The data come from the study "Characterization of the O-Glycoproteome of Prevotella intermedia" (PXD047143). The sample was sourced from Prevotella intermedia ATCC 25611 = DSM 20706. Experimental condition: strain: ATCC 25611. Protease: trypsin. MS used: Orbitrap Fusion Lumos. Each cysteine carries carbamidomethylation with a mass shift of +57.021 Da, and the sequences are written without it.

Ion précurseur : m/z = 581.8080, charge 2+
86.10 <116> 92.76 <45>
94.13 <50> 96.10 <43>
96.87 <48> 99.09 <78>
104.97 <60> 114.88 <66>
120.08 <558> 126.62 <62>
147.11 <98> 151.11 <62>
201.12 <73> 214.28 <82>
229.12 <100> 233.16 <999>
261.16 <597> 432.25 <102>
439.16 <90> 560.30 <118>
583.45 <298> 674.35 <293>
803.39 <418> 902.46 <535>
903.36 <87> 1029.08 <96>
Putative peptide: FLVENGADAVK (very high)
PTMs: none; Chemical formula: C52H83N13O17; Explained intensity: 77%; Cleavages seen: 6 of 10; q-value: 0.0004; Protein: Inosine-5'-monophosphate dehydrogenase (guaB, A0A0S3ULB8); Location: 300-310; Species: Prevotella intermedia; Stretches of unproven order: F1-L2, G6-A7, D8-V10
Ions assigned:
147.11  y1
432.25  y4
560.30  y6
674.35  y7
803.39  y8
902.46  y9
261.16  b2
233.16  a2
201.12  internal VE-28
229.12  internal VE
86.10  Imm-L/I
120.08  Imm-F